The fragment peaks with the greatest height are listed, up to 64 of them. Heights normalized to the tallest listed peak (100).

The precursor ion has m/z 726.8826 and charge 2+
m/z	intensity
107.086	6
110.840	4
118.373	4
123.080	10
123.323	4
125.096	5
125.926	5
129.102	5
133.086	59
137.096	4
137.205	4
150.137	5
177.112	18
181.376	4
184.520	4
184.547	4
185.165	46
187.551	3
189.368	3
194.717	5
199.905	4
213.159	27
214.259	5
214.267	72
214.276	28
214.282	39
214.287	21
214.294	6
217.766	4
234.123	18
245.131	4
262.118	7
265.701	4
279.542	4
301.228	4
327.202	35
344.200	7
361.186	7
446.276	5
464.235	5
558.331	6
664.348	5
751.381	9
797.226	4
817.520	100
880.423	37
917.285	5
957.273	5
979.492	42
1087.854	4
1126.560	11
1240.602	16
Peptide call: LVNFVESSLTESK
Probability: 99%
Molecular formula: C64H105N15O23 | Calculated monoisotopic mass: 1451.7508 Da | Intensity explained: 33% | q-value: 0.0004 | Protein's organism: Synechocystis sp. | Order not shown by the fragments: L1-V2, S8-L9, T10-K13
Peak annotations: y4+ 464.235; y6+ 664.348; y7+ 751.381; y8+ 880.423; y9+ 979.492; y10+ 1126.560; y11+ 1240.602; b2+ 213.159; b3+ 327.202; y1-H2O+ 129.102; a2+ 185.165; int(VNF) 361.186

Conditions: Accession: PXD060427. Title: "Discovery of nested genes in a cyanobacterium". The material is from Synechocystis sp. PCC 6803. The sample: strain: PCC 6803 wild type; material: cells; genotype: wild type carrying rhamnose-inducible FLAG-tagged protein plasmid; medium: CD medium, high-density cultivation; time: 24 h after rhamnose induction; extract: anti-FLAG co-immunoprecipitation eluate. Proteolysis was carried out with trypsin. Instrument for these spectra: Q Exactive HF. Charge deconvolution was applied to those fragments whose charge was readable.